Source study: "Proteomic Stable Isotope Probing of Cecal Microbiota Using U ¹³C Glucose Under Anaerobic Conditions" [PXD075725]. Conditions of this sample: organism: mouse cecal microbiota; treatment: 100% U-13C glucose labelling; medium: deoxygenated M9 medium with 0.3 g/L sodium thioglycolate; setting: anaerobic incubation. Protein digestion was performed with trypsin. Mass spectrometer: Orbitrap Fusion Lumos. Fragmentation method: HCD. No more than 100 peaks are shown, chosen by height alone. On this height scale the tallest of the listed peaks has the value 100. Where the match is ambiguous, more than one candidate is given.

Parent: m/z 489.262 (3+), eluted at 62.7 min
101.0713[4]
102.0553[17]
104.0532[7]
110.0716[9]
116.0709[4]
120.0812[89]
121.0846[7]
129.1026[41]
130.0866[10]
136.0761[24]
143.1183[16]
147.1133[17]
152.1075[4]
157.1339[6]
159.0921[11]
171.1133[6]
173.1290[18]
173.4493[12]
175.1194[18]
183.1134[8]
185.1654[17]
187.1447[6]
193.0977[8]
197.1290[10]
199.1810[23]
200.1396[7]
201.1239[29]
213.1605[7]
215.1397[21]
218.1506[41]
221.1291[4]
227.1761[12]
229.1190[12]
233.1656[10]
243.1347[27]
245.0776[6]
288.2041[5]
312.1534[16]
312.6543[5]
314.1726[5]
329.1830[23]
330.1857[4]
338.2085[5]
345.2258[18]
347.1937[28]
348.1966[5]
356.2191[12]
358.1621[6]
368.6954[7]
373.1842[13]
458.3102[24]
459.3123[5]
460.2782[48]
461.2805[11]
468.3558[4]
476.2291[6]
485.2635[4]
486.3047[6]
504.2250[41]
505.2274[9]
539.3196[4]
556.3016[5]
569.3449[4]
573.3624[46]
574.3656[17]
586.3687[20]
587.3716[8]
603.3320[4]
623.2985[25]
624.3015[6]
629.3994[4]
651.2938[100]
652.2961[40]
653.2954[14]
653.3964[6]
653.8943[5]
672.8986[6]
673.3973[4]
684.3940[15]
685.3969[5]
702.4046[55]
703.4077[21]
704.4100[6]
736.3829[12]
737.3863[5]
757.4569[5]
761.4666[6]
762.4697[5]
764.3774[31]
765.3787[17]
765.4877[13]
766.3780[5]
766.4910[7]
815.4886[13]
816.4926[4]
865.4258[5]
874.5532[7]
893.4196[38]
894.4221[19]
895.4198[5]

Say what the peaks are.
147.1133 -> y1 +K, 218.1506 -> y2 +A, 347.1937 -> y3 +E, 460.2782 -> y4 +I, 573.3624 -> y5 +I, 702.4046 -> y6 +E, 815.4886 -> y7 +L, 373.1842 -> b3 +TRD, 504.2250 -> b4 +M, 651.2938 -> b5 +F, 764.3774 -> b6 +L, 893.4196 -> b7 +E, 129.1026 -> y1-18, 130.0866 -> y1-17, 200.1396 -> y2-18, 201.1239 -> y2-17, 329.1830 -> y3-18, 684.3940 -> y6-18, 476.2291 -> a4, 623.2985 -> a5, 736.3829 -> a6, 865.4258 -> a7, 199.1810 -> internal-II-28, 215.1397 -> internal-LE-28, 227.1761 -> internal-II, 243.1347 -> internal-LE, 314.1726 -> internal-IEA, 338.2085 -> internal-LEI-18, 356.2191 -> internal-LEI, 485.2635 -> internal-EIIE, 102.0553 -> immonium E, 104.0532 -> immonium M, 120.0812 -> immonium F, 121.0846 -> immonium F M+1, 330.1857 -> y3-18 M+1, 348.1966 -> y3 M+1, 461.2805 -> y4 M+1, 505.2274 -> b4 M+1, 574.3656 -> y5 M+1, 624.3015 -> a5 M+1, 652.2961 -> b5 M+1, 653.2954 -> b5 M+2, 685.3969 -> y6-18 M+1, 703.4077 -> y6 M+1, 704.4100 -> y6 M+2, 737.3863 -> a6 M+1, 765.3787 -> b6 M+1, 766.3780 -> b6 M+2, 816.4926 -> y7 M+1, 894.4221 -> b7 M+1, 895.4198 -> b7 M+2

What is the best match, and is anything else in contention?
TRDMFLEIIEAK
Assignment confidence: 0.99

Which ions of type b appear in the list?
b3, b4, b5, b6 and b7.

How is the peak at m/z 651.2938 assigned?
At m/z 651.2938: b5, corresponding to the first 5 residues (TRDMF), charge 1+.

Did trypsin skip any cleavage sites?
Missed after R2; count 1.